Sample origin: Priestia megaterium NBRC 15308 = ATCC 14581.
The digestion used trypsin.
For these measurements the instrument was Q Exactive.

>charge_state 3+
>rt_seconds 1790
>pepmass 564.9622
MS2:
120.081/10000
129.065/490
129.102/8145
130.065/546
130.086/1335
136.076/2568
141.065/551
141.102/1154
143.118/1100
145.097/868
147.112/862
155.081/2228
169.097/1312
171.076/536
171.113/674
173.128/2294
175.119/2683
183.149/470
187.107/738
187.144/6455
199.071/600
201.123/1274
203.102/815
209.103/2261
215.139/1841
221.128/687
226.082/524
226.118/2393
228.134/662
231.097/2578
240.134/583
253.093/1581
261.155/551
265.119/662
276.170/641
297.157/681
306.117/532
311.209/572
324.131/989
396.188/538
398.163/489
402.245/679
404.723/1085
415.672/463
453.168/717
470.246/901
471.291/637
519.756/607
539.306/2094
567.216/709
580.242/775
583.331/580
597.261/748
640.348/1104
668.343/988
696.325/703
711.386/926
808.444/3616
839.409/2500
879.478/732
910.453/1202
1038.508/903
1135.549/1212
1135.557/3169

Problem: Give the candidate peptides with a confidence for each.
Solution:
1. TLTELPGAAGNEHQVR (confidence 0.99)

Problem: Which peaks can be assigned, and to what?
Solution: [(175.119, "y(1) +R"), (402.245, "y(3) +QV"), (539.306, "y(4) +H"), (668.343, "y(5) +E"), (839.409, "y(7) +GN"), (910.453, "y(8) +A"), (1038.508, "y(10) +GA"), (519.756, "y(10)++"), (1135.557, "y(11) +P"), (215.139, "b(2) +TL"), (187.144, "a(2)"), (226.118, "internal PGA"), (297.157, "internal PGAA")]
Another precursor seems to contribute: QAVDNSVVAPAGIGHTR (3+), giving y(4) 470.246, y(5) 583.331, y(6) 640.348, y(7) 711.386, y(8) 808.444, y(9) 879.478